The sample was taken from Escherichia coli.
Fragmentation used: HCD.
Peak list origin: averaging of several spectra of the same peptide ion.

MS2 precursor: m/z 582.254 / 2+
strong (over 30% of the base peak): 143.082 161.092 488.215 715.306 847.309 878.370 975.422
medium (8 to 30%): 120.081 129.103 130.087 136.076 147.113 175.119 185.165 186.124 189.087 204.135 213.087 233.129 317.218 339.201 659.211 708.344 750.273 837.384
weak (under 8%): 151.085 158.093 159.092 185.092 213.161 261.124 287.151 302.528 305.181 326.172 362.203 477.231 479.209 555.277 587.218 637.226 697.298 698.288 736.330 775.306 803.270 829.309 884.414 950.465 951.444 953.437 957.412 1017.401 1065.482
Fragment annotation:
* 147.113 = y1 +K
* 204.135 = y2 +G
* 317.218 = y3 +I
* 555.277 = y5 +TD(+21.98)
* 715.306 = y6 +C(+57.02)
* 878.370 = y7 +Y
* 975.422 = y8 +P
* 488.215 = y8++
* 189.087 = b2 +ST
* 1017.401 = b9
* 129.103 = y1-H2O
* 130.087 = y1-NH3
* 186.124 = y2-H2O
* 697.298 = y6-H2O
* 957.412 = y8-H2O
* 479.209 = y8-H2O++
* 161.092 = a2
* 233.129 = internal PY-CO
* 261.124 = internal PY
* 659.211 = internal PYC(+57.02)TD(+21.98)
* 136.076 = Y immonium
First choice: STPYC(+57.02)TDIGK and a sodium ion in place of a proton (+21.982 Da), position not fixed by the fragments (confidence 0.99)
Source protein: 2-oxoglutarate dehydrogenase E1 component (sucA, P0AFG3)